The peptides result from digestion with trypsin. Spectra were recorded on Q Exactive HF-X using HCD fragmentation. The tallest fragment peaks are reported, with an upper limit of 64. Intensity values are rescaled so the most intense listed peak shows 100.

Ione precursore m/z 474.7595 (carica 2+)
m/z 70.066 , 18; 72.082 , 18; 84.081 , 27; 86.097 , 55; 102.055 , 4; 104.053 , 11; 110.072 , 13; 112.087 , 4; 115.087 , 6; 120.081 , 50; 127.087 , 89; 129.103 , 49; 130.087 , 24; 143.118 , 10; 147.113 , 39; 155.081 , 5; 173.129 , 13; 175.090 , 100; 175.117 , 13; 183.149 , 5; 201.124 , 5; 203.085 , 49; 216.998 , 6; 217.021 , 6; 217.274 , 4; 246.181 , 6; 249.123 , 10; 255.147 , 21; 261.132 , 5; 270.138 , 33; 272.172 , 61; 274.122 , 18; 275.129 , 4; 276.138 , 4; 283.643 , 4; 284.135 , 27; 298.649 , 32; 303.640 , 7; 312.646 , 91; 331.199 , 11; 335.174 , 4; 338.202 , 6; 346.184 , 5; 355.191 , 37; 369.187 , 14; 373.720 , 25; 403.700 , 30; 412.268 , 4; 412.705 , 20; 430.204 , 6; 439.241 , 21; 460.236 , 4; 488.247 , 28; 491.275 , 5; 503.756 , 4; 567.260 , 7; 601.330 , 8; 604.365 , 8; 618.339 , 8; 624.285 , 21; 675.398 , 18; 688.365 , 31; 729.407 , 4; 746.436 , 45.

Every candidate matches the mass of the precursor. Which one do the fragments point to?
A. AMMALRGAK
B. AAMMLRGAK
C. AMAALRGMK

C

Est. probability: 99%
Peak assignments:
| m/z | ion |
|---|---|
| 84.081 | imm. K-NH3 |
| 86.097 | imm. L/I |
| 104.053 | imm. M |
| 112.087 | imm. R-NH3 |
| 129.103 | y(1)-H2O |
| 130.087 | y(1)-NH3 |
| 147.113 | y(1) |
| 175.090 | a(2) |
| 203.085 | b(2) |
| 274.122 | b(3) |
| 335.174 | y(3) |
| 338.202 | y(6)++ |
| 373.720 | y(7)++ |
| 412.268 | int AALR |
| 439.241 | y(8)++ |
| 491.275 | y(4) |
| 604.365 | y(5) |
| 675.398 | y(6) |
| 729.407 | y(7)-NH3 |
| 746.436 | y(7) |
Probable co-eluting peptide: SARDHGISLSEPR (3+, m/z 475.58): y(2) 272.172, b(4) 430.204, y(4) 488.247, b(5) 567.260, y(5) 601.330, b(6) 624.285, y(6) 688.365